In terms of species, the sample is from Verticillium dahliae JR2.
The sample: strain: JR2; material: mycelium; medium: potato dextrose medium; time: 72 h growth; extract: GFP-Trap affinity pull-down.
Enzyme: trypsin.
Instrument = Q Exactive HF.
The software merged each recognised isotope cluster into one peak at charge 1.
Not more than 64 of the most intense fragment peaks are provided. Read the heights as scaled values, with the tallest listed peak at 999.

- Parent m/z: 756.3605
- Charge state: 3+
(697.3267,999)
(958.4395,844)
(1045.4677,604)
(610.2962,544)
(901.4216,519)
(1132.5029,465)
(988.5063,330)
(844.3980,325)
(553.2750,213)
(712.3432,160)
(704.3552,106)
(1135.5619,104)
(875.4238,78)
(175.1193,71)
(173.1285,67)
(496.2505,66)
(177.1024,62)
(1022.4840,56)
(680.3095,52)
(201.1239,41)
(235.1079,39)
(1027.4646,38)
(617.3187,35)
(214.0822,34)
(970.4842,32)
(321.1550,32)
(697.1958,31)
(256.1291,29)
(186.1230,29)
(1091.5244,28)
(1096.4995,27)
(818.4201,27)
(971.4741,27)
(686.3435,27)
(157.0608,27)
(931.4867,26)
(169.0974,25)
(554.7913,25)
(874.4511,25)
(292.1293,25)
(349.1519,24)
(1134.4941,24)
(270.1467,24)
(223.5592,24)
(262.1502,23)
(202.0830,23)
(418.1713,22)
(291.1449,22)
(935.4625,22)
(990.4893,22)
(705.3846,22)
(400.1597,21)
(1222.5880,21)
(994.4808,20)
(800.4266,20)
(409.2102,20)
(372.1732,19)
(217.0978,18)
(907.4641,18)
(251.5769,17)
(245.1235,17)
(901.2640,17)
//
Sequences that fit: {"ISSSK(+57.02)GSLGGGFSSGGFSGGSFSR": "60%", "(+57.02)-ISSSKGSLGGGFSSGGFSGGSFSR": "10%"}
Neutral mass: 2266.060 Da
Fragment annotation (first sequence): 173.13 [a2] | 175.12 [y1] | 201.12 [b2] | 202.08 [internal-SGG] | 217.10 [internal-FS-H2O] | 235.11 [internal-FS] | 245.12 [y2-NH3] | 262.15 [y2] | 270.15 [b3-H2O] | 292.13 [internal-GFS] | 349.15 [internal-GGFS] | 496.25 [y4] | 553.28 [y5] | 610.30 [y6] | 617.32 [b6] | 680.31 [y7-NH3] | 686.34 [b7-H2O] | 697.33 [y7] | 704.36 [b7] | 712.34 [b16++] | 800.43 [b8-NH3] | 844.40 [y8] | 874.45 [b9] | 901.42 [y9] | 931.49 [b10] | 958.44 [y10] | 970.48 [b11-H2O] | 971.47 [b11-NH3] | 988.51 [b11] | 1027.46 [y11-H2O] | 1045.47 [y11] | 1132.50 [y12] | 1135.56 [b12] | 1222.59 [b13]